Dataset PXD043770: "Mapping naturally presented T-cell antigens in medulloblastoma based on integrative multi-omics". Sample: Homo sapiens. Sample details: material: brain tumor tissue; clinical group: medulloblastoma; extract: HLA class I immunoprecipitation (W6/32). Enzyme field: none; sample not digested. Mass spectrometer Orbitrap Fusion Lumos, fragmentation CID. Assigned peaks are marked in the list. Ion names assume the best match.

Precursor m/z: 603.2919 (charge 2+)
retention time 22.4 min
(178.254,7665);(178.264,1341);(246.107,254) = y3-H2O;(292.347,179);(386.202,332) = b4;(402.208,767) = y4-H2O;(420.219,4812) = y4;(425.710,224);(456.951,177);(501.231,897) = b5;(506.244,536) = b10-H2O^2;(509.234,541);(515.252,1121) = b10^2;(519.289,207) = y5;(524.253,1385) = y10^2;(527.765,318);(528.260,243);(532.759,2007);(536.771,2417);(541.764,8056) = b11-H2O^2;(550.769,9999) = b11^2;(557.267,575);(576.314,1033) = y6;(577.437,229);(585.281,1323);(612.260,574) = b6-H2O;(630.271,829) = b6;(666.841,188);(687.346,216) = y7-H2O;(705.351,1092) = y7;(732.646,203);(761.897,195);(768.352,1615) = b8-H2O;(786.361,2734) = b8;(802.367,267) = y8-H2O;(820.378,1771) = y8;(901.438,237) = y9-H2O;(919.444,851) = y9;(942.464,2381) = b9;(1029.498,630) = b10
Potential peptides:
1) GTQVDEGVRSAS: 0.99
Mods: none; Precursor mass error: +0.7 ppm; Bonds covered: 10 of 11; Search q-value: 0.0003; Source protein: Dihydropyrimidinase-related protein 3 (DPYSL3, Q14195); Residues: 542-553; Organism: Homo sapiens; Neutral mass: 1204.569 Da; Stretches of unproven order: G1-T2